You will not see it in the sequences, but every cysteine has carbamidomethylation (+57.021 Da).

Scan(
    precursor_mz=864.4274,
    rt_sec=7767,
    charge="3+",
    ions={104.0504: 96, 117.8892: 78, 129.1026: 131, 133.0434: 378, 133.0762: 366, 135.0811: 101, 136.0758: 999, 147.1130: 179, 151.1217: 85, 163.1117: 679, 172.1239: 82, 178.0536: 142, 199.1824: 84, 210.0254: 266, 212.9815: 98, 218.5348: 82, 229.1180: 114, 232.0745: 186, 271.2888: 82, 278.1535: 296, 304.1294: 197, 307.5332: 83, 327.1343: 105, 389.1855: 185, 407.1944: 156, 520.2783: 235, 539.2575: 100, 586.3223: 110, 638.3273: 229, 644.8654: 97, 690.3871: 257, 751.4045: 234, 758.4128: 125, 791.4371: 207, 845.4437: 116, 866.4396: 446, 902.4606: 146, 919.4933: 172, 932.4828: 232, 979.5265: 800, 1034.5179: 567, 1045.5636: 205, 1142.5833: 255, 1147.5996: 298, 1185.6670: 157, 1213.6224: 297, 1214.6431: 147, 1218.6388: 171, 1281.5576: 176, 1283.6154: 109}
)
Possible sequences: {"AATTGHVIDIYACALDQTGLLEMK": "probable"}
PTMs: only the fixed ones | Precursor mass error: -6.5 ppm | Source protein: Protein transport protein Sec23A (SEC23A, Q15436) | Taxon: Homo sapiens | Neutral mass: 2590.260 Da
Peaks accounted for:
* 104.0504 = M immonium
* 129.1026 = y1-H2O
* 133.0434 = C(cam) immonium
* 136.0758 = Y immonium
* 147.1130 = y1
* 229.1180 = int. ID
* 232.0745 = int. AC
* 278.1535 = y2
* 389.1855 = y3-H2O
* 407.1944 = y3
* 520.2783 = y4
* 539.2575 = b6
* 638.3273 = b7
* 690.3871 = y6
* 751.4045 = b8
* 791.4371 = y7
* 866.4396 = b9
* 902.4606 = y8-NH3
* 919.4933 = y8
* 979.5265 = b10
* 1034.5179 = y9
* 1142.5833 = b11
* 1147.5996 = y10
* 1213.6224 = b12
* 1218.6388 = y11

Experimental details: organism=Homo sapiens. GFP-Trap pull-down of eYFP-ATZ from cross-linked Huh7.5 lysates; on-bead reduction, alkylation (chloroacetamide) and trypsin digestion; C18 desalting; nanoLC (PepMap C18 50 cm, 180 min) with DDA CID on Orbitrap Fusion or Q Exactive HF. Conditions of this sample: strain: Huh7.5; material: hepatoma cells; treatment: transfected with eYFP-ATZ; extract: GFP-Trap pull-down of eYFP-ATZ. Digestion enzyme: trypsin. These are HCD spectra.